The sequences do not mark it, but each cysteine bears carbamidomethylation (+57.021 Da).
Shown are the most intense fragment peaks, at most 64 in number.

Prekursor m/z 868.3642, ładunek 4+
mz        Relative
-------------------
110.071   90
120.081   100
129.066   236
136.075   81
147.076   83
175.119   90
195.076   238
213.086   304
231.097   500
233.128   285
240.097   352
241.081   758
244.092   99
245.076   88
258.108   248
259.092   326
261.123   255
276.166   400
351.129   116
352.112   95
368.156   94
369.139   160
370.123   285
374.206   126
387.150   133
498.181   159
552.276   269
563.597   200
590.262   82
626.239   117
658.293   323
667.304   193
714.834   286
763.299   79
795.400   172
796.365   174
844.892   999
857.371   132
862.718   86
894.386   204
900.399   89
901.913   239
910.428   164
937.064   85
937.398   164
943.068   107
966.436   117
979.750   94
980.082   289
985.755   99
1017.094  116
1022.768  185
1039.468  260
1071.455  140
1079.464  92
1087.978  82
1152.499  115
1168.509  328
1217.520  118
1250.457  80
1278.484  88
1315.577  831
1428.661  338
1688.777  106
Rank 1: EEEQQEQHEEQDENPYIFEEDKDFETR
Est. probability: 99%
Modified residues: none
Elemental formula: C146H208N38O61
Monoisotopic mass: 3469.4342 Da
Mass error: -1.9 ppm
Observed mass: 3469.428 Da
Residues the ladder does not order: E3-Q4, E6-Q7, H8-E9, Q11-D12, F24-E25
Annotation: 844.892 (y13++), 1315.577 (y10), 241.081 (b2-H2O), 231.097 (a2), 276.166 (y2), 240.097 (internal-EQ-H2O), 1428.661 (y11), 1168.509 (y9), 259.092 (b2), 658.293 (y10++), 714.834 (y11++), 370.123 (b3-H2O), 233.128 (internal-PY-CO), 552.276 (y4), 1039.468 (y8), 261.123 (internal-PY), 258.108 (internal-EQ), 901.913 (y14++), 563.597 (y13+++), 667.304 (y5), 796.365 (y12++), 795.400 (y6), 910.428 (y7), 369.139 (internal-EEQ-H2O), 498.181 (b4-H2O), 1071.455 (y25+++), 387.150 (internal-EEQ), 857.371 (y20+++), 374.206 (internal-PYI), 626.239 (b5-H2O), 966.436 (y15++), 1152.499 (y18++), 943.068 (y22+++), 1688.777 (y13), 120.081 (immonium F), 244.092 (internal-QD), 985.755 (y23+++), 1079.464 (y17-NH3++), 110.071 (immonium H), 175.119 (y1), 245.076 (internal-DE), 1278.484 (b10-H2O), 1087.978 (y17++), 136.075 (immonium Y)

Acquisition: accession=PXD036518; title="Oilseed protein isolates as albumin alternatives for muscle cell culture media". The study tests bulk oilseed protein isolates from rapeseed, cottonseed and soybean as cheap replacements for recombinant albumin in serum-free media for bovine muscle stem cells. The isolates were characterized by shotgun proteomics to relate their protein composition to their function in culture. Sample details: organism: Glycine max; material: soybean protein isolate; extract: alkaline extraction, acid precipitation, soluble at pH 7.2, ultrafiltration 3 kDa. Digest: trypsin. Mass spectrometer Orbitrap Exploris 480, fragmentation HCD.